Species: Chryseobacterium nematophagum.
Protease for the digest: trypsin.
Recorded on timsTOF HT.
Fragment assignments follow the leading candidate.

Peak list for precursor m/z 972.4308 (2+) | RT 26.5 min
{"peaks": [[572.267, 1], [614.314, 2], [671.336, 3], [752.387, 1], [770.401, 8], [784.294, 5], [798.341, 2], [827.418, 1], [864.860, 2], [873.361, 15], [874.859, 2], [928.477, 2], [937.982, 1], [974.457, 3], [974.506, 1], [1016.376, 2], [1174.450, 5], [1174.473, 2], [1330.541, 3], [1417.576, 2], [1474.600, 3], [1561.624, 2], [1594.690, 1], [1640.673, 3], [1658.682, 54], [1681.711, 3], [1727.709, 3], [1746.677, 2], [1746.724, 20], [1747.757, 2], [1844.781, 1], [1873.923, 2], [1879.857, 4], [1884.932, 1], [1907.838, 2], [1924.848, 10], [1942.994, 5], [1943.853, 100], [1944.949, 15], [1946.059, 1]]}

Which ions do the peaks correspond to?
784.294 [y7] | 1016.376 [y9 +TM] | 1174.450 [y11 +GT] | 1330.541 [y13 +GV] | 1417.576 [y14 +S] | 1474.600 [y15 +G] | 1561.624 [y16 +S] | 1658.682 [y17 +P] | 873.361 [y18^2 +S] | 1844.781 [y19 +V] | 614.314 [b7] | 671.336 [b8 +G] | 770.401 [b9 +V] | 827.418 [b10 +G] | 928.477 [b11 +T] | 1594.690 [y17-64] | 1640.673 [y17-18] | 1681.711 [y18-64] | 1727.709 [y18-18] | 864.860 [y18-17^2] | 752.387 [b9-18] | 1943.853 [precursor]

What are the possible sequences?
VVSPSGSGVGTTMC(cam)M(ox)GN(deam)GTK [probable]

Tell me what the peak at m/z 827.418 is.
For m/z 827.418, the assignment is b10: the first 10 residues (VVSPSGSGVG), charge 1+.

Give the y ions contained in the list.
y7, y9, y11, y13, y14, y15, y16, y17, y18 and y19.

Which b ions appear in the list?
b7, b8, b9, b10 and b11.